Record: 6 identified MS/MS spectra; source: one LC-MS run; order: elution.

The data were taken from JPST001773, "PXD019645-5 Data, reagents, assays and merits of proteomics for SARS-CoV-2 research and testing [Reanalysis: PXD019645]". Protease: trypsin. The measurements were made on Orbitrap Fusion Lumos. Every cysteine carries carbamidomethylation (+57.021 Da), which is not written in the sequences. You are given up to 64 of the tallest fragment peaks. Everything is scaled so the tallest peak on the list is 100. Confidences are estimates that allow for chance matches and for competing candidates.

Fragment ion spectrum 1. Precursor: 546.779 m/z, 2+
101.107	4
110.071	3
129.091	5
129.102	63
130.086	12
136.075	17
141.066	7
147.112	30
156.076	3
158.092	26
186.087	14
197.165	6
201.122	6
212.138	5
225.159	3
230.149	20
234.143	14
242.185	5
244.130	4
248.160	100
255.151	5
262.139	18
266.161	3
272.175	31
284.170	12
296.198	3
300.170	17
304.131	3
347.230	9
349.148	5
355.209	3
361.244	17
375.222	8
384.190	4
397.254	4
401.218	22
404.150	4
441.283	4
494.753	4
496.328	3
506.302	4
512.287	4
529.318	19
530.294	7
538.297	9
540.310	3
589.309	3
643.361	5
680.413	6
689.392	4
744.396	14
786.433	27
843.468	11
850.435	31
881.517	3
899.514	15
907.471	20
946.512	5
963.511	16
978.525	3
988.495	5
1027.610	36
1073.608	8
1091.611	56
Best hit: NAYTM[Oxidation]VLHK
Confidence in the match: 0.99
Alternative assignments: none
Modified residues: oxidation on M5
Labelled peaks:
- 101.107: imm(K)
- 110.071: imm(H)
- 129.102: y_1-18
- 130.086: y_1-17
- 136.075: imm(Y)
- 147.112: y_1
- 158.092: a_2
- 186.087: b_2
- 266.161: y_2-18
- 284.170: y_2
- 349.148: b_3
- 397.254: y_3
- 496.328: y_4
- 643.361: y_5
- 680.413: y_6-64
- 744.396: y_6
- 843.468: y_7-64
- 907.471: y_7
- 978.525: y_8

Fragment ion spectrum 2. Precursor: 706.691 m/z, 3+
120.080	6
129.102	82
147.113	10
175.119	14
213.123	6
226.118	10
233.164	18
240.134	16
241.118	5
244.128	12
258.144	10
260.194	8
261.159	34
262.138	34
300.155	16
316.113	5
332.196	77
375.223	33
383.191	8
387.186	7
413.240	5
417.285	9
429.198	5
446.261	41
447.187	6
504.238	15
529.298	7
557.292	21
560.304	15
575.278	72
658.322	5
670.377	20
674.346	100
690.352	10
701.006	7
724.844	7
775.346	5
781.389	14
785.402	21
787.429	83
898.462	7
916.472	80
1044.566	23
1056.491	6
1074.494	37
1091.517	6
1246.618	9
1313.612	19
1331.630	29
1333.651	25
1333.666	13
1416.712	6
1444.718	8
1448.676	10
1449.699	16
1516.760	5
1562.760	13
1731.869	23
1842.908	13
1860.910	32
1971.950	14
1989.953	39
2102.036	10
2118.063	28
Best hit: KEEGIIDSSDKEIVAEAER
Confidence in the match: 0.99
Alternative assignments: none
Modified residues: none
Labelled peaks:
- 175.119: y_1
- 240.134: b_2-18
- 241.118: b_2-17
- 244.128: int. DK
- 258.144: b_2
- 300.155: int. EGI
- 316.113: int. EEG
- 387.186: b_3
- 413.240: int. EGII
- 429.198: int. EEGI
- 504.238: y_4
- 529.298: a_5
- 557.292: b_5
- 575.278: y_5
- 658.322: y_12-18(2+)
- 670.377: b_6
- 674.346: y_6
- 701.006: parent-17(3+)
- 724.844: y_13(2+)
- 781.389: y_14(2+)
- 785.402: b_7
- 787.429: y_7
- 898.462: y_8-18
- 916.472: y_8
- 1044.566: y_9
- 1056.491: b_10-18
- 1074.494: b_10
- 1246.618: y_11
- 1313.612: b_12-18
- 1331.630: b_12
- 1333.666: y_12
- 1416.712: a_13
- 1444.718: b_13
- 1448.676: y_13
- 1731.869: y_16
- 1842.908: y_17-18
- 1860.910: y_17
- 1971.950: y_18-18
- 1989.953: y_18
- 2118.063: parent

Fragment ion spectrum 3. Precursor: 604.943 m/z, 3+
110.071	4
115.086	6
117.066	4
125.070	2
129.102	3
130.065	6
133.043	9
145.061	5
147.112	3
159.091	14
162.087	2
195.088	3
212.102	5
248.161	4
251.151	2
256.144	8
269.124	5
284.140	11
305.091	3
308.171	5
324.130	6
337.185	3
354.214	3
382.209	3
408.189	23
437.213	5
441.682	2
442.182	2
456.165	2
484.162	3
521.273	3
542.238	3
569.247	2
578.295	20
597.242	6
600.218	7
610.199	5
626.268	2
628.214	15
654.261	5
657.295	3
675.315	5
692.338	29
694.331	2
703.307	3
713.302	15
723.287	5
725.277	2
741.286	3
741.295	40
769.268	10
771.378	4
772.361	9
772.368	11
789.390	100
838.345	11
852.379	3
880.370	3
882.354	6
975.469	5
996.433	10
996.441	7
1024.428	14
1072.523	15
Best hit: SGCEGHLPWPNGICTK
Confidence in the match: 0.99
Alternative assignments: none
Modified residues: only the fixed ones
Labelled peaks:
- 110.071: imm(H)
- 117.066: a_2
- 129.102: y_1-18
- 133.043: imm(C(cam))
- 145.061: b_2
- 147.112: y_1
- 159.091: imm(W)
- 195.088: int. GH
- 212.102: int. PN
- 248.161: y_2
- 251.151: int. HL
- 256.144: int. PW-28
- 269.124: int. PNG
- 284.140: int. PW
- 305.091: b_3
- 308.171: int. GHL
- 324.130: int. EGH
- 382.209: int. PNGI
- 408.189: y_3
- 437.213: int. EGHL
- 484.162: int. CEGH
- 521.273: y_4
- 542.238: int. PNGIC
- 578.295: y_5
- 600.218: a_6
- 610.199: b_6-18
- 628.214: b_6
- 675.315: y_6-17
- 692.338: y_6
- 713.302: a_7
- 723.287: b_7-18
- 741.295: b_7
- 771.378: y_7-18
- 772.368: y_7-17
- 789.390: y_7
- 838.345: b_8
- 975.469: y_8
- 996.433: a_9
- 1024.428: b_9
- 1072.523: y_9

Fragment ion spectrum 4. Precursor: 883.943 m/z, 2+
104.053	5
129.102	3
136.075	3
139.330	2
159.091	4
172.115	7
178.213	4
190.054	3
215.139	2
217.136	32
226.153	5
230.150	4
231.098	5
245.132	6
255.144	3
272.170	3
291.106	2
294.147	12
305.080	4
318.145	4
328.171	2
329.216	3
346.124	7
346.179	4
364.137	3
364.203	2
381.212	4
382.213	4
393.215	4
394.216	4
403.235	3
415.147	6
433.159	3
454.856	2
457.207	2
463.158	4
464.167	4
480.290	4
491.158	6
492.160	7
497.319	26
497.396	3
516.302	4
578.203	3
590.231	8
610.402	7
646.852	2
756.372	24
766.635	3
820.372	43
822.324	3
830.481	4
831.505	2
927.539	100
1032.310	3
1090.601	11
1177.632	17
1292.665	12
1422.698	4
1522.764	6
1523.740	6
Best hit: MITEDSYPGYIPKPR
Confidence in the match: 0.99
Alternative assignments: none
Modified residues: none
Labelled peaks:
- 104.053: imm(M)
- 136.075: imm(Y)
- 215.139: int. IT
- 217.136: a_2
- 226.153: int. PK
- 231.098: int. TE
- 245.132: b_2
- 255.144: y_2-17
- 272.170: y_2
- 318.145: int. YPG
- 328.171: b_3-18
- 346.124: int. TED
- 346.179: b_3
- 433.159: int. TEDS
- 457.207: b_4-18
- 480.290: y_4-17
- 497.319: y_4
- 610.402: y_5
- 830.481: y_7
- 927.539: y_8
- 1090.601: y_9
- 1177.632: y_10
- 1292.665: y_11
- 1522.764: y_13

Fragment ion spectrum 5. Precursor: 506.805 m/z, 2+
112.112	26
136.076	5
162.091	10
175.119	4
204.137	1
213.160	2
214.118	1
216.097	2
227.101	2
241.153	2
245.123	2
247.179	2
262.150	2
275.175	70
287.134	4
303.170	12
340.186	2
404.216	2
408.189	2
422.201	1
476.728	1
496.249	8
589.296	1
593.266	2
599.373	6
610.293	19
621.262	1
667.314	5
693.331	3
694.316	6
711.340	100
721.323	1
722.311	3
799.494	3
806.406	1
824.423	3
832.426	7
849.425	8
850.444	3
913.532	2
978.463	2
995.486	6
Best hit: VNSLPEILK
Confidence in the match: 0.90
Alternative assignments: none
Modified residues: none
Labelled peaks:
- 214.118: b_2
- 599.373: y_5
- 799.494: y_7
- 913.532: y_8

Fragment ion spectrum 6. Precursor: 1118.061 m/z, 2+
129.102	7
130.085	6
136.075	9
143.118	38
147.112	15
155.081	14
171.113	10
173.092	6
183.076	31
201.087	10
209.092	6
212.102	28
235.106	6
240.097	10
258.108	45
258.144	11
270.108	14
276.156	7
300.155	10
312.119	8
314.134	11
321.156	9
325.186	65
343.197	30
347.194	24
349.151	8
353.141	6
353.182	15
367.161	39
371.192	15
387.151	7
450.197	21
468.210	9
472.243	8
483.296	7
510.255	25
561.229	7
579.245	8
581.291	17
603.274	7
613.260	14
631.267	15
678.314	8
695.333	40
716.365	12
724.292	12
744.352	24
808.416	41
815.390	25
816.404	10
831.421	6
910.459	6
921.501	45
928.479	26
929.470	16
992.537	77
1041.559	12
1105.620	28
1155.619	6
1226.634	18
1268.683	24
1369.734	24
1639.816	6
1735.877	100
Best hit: EAGIEPGPDTYLALLNAYAEK
Confidence in the match: 0.99
Alternative assignments: none
Modified residues: none
Labelled peaks:
- 129.102: y_1-18
- 130.085: y_1-17
- 136.075: imm(Y)
- 143.118: int. GI-28
- 147.112: y_1
- 155.081: int. PG
- 171.113: int. GI
- 173.092: a_2
- 183.076: b_2-18
- 201.087: b_2
- 235.106: int. AY
- 240.097: b_3-18
- 258.108: b_3
- 258.144: y_2-18
- 270.108: int. GPD
- 276.156: y_2
- 300.155: int. GIE
- 314.134: int. PDT
- 343.197: a_4
- 347.194: y_3
- 349.151: int. NAY
- 353.182: b_4-18
- 367.161: int. PGPD
- 371.192: b_4
- 468.210: int. PGPDT
- 510.255: y_4
- 581.291: y_5
- 631.267: int. PGPDTY
- 678.314: y_6-17
- 695.333: y_6
- 808.416: y_7
- 921.501: y_8
- 992.537: y_9
- 1105.620: y_10
- 1268.683: y_11
- 1369.734: y_12
- 1735.877: y_16